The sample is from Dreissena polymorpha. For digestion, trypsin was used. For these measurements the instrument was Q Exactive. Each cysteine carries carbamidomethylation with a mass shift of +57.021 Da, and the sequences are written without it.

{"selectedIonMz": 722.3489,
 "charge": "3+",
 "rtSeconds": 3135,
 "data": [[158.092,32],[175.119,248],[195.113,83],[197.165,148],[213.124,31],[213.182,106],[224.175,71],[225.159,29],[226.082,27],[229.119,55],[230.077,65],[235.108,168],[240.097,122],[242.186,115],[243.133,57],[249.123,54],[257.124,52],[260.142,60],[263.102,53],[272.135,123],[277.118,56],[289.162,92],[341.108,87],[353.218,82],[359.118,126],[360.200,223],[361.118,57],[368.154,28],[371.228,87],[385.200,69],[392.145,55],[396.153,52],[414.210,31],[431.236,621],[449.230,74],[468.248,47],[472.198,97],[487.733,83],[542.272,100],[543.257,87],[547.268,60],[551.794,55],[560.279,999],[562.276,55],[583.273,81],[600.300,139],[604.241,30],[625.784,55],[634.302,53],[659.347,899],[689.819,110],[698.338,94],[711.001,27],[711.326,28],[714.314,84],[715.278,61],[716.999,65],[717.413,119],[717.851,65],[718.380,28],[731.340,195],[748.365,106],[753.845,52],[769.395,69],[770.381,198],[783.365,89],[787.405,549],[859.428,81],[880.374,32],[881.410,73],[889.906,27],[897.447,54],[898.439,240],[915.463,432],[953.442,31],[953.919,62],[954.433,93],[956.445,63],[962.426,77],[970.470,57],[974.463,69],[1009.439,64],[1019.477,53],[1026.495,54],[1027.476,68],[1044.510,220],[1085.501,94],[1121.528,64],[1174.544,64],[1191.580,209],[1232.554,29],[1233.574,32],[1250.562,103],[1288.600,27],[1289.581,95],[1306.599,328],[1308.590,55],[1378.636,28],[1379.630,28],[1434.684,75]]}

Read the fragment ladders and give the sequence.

Precursor (3+) at m/z 722.3489: neutral mass 2164.025 Da.

y ladder (C-terminus first), start = water + proton (19.018):
y1 175.119: +156.101 = R
y2 289.162: +114.043 = N
y3 360.200: +71.038 = A
y4 431.236: +71.036 = A
y5 560.279: +129.043 = E
y6 659.347: +99.068 = V
y7 787.405: +128.058 = Q
y8 915.463: +128.058 = Q
y9 1044.510: +129.047 = E
y10 1191.580: +147.070 = F
y11 1306.599: +115.019 = D
y12 1434.684: +128.085 = K
MH+ - last y ion: 730.35 = an unresolved gap

The b series goes from the N-terminus, and its starting value is a proton (1.007):
b2 242.186: +241.179 = a mass that would fit K + L/I
b3 371.228: +129.042 = E
b5 600.300: +229.072 = a mass that would fit D + N
b6 731.340: +131.040 = M
b7 859.428: +128.088 = K
b8 974.463: +115.035 = D
b9 1121.528: +147.065 = F
b10 1250.562: +129.034 = E
b11 1378.636: +128.074 = Q

Combined: <241.179>E<229.072>MKDFEQQVEAANR. These steps give only the mass of each gap.

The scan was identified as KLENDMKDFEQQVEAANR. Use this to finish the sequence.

Gap 241.179 -> KL (241.179)
Gap 229.072 -> ND (229.070)
Whole peptide: calculated 2164.022 Da, measured 2164.025.

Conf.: secure, 99%
Ion assignments: 158.092 y1-17, 175.119 y1, 224.175 b2-18, 225.159 b2-17, 229.119 VE internal, 230.077 ND internal, 235.108 DF-28 internal, 242.186 b2, 243.133 LE internal, 249.123 FE-28 internal, 257.124 QQ internal, 260.142 MK internal, 263.102 DF internal, 272.135 y2-17, 277.118 FE internal, 289.162 y2, 341.108 END-18 internal, 353.218 b3-18, 359.118 END internal, 360.200 y3, 361.118 NDM internal, 371.228 b3, 385.200 y7-18^2, 392.145 DFE internal, 414.210 y4-17, 431.236 y4, 449.230 y8-18^2, 468.248 b4-17, 487.733 b8^2, 542.272 y5-18, 543.257 y5-17, 560.279 y5, 583.273 b5-17, 600.300 b5, 625.784 b10^2, 659.347 y6, 689.819 b11^2, 714.314 b6-17, 717.851 y12^2, 731.340 b6, 753.845 b12^2, 769.395 y7-18, 770.381 y7-17, 783.365 y13^2, 787.405 y7, 859.428 b7, 897.447 y8-18, 898.439 y8-17, 915.463 y8, 953.919 y16-17^2, 956.445 b8-18, 962.426 y16^2, 974.463 b8, 1026.495 y9-18, 1027.476 y9-17, 1044.510 y9, 1121.528 b9, 1174.544 y10-17, 1191.580 y10, 1232.554 b10-18, 1250.562 b10, 1288.600 y11-18, 1289.581 y11-17, 1306.599 y11, 1378.636 b11, 1379.630 b11 13C, 1434.684 y12